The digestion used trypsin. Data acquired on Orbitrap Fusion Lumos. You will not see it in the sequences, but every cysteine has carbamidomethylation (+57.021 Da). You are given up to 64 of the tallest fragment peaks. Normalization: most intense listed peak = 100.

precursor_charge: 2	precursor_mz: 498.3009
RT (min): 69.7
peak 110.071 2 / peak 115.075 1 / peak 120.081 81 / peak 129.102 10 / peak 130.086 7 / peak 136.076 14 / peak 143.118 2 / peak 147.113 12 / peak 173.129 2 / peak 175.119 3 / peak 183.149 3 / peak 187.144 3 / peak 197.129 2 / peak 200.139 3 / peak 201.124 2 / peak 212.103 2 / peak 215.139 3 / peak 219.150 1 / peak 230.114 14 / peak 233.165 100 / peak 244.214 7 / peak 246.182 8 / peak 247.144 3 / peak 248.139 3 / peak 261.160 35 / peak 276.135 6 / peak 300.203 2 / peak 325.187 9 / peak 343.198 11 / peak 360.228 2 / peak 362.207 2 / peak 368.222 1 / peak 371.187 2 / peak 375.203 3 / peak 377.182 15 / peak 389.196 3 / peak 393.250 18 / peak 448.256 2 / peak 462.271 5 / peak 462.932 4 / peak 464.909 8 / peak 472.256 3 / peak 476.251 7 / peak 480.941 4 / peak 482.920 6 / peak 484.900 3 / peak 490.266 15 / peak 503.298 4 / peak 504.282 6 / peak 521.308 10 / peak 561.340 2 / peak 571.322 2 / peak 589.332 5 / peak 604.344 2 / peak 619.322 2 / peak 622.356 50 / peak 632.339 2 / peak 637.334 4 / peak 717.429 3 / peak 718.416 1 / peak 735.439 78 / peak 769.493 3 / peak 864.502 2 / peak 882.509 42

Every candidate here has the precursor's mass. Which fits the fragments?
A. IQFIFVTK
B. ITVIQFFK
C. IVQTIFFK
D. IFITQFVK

The answer is D. Matching the b and y ions to the spectrum gives 2 for A, 3 for B, 2 for C and 9 for D.

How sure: 99%
Peak identities: a2 at 233.165, imm F at 120.081, y6 at 735.439, y5 at 622.356, y7 at 882.509, b2 at 261.160, y3 at 393.250, internal TQF at 377.182, internal FITQ at 490.266, internal TQ at 230.114, y1 at 147.113, internal ITQ at 343.198, y4 at 521.308, y1-18 at 129.102, internal ITQ-18 at 325.187, y2 at 246.182, internal TQFV at 476.251, y1-17 at 130.086, internal QF at 276.135, y4-17 at 504.282, y4-18 at 503.298, internal QFV at 375.203, internal FV at 247.144, internal IT at 215.139, internal IT-28 at 187.144, y6-18 at 717.429, internal QF-28 at 248.139, internal IT-18 at 197.129, internal FIT at 362.207, y7-18 at 864.502, internal TQ-18 at 212.103, y5-18 at 604.344, y6-17 at 718.416, internal FV-28 at 219.150, y6^2 at 368.222